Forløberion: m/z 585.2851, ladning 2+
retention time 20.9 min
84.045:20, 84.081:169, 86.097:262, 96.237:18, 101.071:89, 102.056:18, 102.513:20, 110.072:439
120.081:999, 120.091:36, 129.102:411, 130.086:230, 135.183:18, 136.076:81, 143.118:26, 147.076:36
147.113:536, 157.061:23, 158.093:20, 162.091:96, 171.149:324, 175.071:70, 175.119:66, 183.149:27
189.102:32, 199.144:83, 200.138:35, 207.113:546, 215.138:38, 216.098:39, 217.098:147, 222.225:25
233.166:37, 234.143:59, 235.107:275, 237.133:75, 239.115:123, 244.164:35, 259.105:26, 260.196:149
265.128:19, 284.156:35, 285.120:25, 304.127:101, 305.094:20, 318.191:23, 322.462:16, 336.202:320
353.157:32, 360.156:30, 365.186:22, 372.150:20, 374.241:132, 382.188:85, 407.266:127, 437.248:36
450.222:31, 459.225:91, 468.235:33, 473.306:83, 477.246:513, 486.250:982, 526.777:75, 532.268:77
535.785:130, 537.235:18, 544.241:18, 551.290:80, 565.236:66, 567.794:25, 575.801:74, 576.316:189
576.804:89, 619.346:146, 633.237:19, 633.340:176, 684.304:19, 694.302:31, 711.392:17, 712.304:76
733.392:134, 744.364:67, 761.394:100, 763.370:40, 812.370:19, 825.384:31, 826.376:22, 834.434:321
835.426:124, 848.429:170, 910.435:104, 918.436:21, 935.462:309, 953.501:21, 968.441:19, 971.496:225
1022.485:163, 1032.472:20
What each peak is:
y(1): 147.113
y(2): 260.196
y(3): 374.241
y(4): 473.306
y(5): 633.340
y(6): 761.394
y(7): 848.429
y(8): 935.462
y(8)++: 468.235
y(9): 1022.485
b(2): 235.107
b(5): 537.235
y(1)-H2O: 129.102
y(1)-NH3: 130.086
y(6)-NH3: 744.364
y(8)-NH3: 918.436
y(8)-H2O++: 459.225
b(2)-H2O: 217.098
b(3)-H2O: 304.127
a(2): 207.113
Q-NH3 immonium: 84.045
K-NH3 immonium: 84.081
L/I immonium: 86.097
Q immonium: 101.071
F immonium: 120.081
Proposed sequence: FSSSQC(cam)VNLK
Confidence: 0.99
Alternatives: n/a
Precursor mass error: +0.8 ppm
Share of listed intensity explained: 45%
Backbone bonds with an ion: 9 of 9
Protein match: EGF-like domain-containing protein (PSYICH_LOCUS4582, A0A9P0GB86)
Position in protein: 870-879
Order not shown by the fragments: none

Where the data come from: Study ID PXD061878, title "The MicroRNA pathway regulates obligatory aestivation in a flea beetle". The origin of the sample is Psylliodes chrysocephalus. The sample: material: whole body, adult females (pool of 4). Protein cleavage by trypsin. MS2 spectra: HCD, acquired on Q Exactive.